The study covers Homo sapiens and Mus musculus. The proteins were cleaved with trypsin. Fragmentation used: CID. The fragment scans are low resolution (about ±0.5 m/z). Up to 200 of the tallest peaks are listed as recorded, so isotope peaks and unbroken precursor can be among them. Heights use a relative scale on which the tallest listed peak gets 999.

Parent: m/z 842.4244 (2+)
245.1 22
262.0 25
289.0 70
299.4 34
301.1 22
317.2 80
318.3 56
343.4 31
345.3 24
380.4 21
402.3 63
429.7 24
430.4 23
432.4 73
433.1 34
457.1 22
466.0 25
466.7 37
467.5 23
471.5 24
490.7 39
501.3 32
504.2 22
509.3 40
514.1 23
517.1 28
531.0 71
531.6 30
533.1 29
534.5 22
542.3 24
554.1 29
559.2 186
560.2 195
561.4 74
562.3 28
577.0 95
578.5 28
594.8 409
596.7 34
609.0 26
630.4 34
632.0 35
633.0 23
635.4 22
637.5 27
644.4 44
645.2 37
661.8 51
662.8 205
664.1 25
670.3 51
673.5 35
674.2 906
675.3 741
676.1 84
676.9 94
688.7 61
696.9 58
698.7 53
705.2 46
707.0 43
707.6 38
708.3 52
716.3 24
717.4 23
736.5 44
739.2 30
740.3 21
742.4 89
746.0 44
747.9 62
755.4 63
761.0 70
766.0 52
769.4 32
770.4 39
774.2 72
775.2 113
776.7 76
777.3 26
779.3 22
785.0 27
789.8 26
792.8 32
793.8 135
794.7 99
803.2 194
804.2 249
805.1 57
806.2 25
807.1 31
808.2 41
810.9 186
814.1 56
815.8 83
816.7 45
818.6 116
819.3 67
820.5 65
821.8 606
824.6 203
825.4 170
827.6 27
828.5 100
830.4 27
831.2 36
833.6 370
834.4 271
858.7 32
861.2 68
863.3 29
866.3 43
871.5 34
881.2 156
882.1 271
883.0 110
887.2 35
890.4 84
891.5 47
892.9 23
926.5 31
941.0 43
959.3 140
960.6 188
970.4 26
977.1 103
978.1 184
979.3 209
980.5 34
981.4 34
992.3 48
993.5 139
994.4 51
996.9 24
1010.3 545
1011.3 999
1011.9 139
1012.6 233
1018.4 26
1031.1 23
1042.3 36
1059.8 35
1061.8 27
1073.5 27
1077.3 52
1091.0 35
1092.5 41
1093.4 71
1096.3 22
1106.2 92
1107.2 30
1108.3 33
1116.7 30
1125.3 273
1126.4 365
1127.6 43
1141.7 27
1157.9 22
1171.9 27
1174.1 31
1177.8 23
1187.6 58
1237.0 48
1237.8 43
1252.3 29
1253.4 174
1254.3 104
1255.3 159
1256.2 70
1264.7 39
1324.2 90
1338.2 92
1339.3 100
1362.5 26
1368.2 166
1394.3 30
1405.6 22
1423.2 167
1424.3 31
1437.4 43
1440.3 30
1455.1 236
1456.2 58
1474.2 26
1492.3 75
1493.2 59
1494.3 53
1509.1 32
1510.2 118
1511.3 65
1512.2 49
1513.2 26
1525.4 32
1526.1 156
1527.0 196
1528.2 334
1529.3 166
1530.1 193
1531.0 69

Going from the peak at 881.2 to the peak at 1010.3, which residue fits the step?
Measured gap 129.1 versus residue mass 129.0: a match to glutamate (E).

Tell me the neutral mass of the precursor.
Multiplying (m/z − 1.00728) by 2 gives a neutral mass of 1682.834 Da.

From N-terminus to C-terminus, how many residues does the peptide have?
Residue count: 13.

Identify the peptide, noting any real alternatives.
[TMT6plex]-SLEDESSFQAVSR 99%

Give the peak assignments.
[(674.2, "b4"), (1010.3, "y9"), (833.6, "parent-H2O++"), (1125.3, "y10"), (560.2, "y5"), (803.2, "b5"), (559.2, "b3"), (881.2, "y8"), (959.3, "b7-H2O"), (775.2, "a5"), (890.4, "b6"), (317.2, "b1"), (992.3, "y9-H2O"), (891.5, "b6 13C"), (863.3, "y8-H2O"), (262.0, "y2")]

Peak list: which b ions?
b1, b3, b4, b5 and b6.

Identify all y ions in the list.
y2, y5, y8, y9 and y10.

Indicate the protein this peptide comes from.
Arf-GAP with GTPase, ANK repeat and PH domain-containing protein 2 (Agap2, Q3UHD9, Mus musculus), residues 474 to 486.